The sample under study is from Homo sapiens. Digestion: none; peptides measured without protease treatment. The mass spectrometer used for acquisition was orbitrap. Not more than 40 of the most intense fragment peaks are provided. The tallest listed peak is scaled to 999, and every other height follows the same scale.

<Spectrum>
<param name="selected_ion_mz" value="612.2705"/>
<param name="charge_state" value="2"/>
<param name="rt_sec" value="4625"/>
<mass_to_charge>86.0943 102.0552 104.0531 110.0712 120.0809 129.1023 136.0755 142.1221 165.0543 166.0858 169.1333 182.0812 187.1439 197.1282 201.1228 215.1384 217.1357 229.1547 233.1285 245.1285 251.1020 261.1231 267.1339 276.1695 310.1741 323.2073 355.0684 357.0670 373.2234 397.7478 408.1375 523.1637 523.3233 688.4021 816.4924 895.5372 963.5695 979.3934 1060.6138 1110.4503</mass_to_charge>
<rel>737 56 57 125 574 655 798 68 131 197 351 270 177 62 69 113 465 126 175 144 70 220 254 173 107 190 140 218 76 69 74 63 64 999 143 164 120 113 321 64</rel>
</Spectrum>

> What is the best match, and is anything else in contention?
1. IMDYEDFKY | 0.98

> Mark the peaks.
86.0943  imm L/I
102.0552  imm E
104.0531  imm M
120.0809  imm F
136.0755  imm Y
182.0812  y(1)+
217.1357  a(2)+
245.1285  b(2)+
310.1741  y(2)+
408.1375  internal DYE
523.1637  internal DYED
979.3934  y(7)+
1110.4503  y(8)+

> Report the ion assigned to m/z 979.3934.
The peak at m/z 979.3934 comes from y(7)+, that is, the last 7 residues (DYEDFKY), charge 1+.

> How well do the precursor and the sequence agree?
Expected m/z 612.2681; deviation +3.9 ppm.

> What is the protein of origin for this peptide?
DNA dC->dU-editing enzyme APOBEC-3C (APOBEC3C, Q9NRW3), residues 147 to 155.